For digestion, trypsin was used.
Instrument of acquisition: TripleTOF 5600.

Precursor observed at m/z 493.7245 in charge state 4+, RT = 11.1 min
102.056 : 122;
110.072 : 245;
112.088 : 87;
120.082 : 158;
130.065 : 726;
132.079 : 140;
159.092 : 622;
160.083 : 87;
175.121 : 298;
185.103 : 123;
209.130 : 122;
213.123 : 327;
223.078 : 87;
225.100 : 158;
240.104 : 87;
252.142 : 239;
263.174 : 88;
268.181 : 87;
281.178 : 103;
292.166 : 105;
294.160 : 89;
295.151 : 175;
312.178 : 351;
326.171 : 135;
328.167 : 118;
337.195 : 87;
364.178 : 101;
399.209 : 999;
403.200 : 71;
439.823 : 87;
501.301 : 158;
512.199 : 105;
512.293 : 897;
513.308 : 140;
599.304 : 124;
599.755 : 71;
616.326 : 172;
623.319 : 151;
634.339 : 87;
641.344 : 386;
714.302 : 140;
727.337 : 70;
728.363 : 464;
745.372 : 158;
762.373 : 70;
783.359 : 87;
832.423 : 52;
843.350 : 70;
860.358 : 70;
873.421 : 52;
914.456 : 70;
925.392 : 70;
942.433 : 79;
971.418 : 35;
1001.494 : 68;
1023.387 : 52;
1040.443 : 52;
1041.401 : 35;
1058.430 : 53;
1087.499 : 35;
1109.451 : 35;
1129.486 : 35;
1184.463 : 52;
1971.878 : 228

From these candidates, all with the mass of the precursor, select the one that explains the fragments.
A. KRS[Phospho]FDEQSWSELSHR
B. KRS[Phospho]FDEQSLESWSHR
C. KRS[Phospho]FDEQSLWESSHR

Final answer: A, KRS[Phospho]FDEQSWSELSHR.

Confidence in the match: near certain
Assigned peaks:
102.056  immonium E
110.072  immonium H
112.088  immonium R-NH3
120.082  immonium F
159.092  immonium W
175.121  y1
225.100  int SH
268.181  b2-NH3
295.151  y2-NH3
312.178  y2
399.209  y3
501.301  b4-H3PO4
512.293  y4
616.326  b5-H3PO4
623.319  y5-H2O
641.344  y5
714.302  b5
728.363  y6
745.372  b6-H3PO4
843.350  b6
873.421  b7-H3PO4
914.456  y7
971.418  b7
1001.494  y8
1040.443  b8-H2O
1041.401  b8-NH3
1058.430  b8
1971.878  prec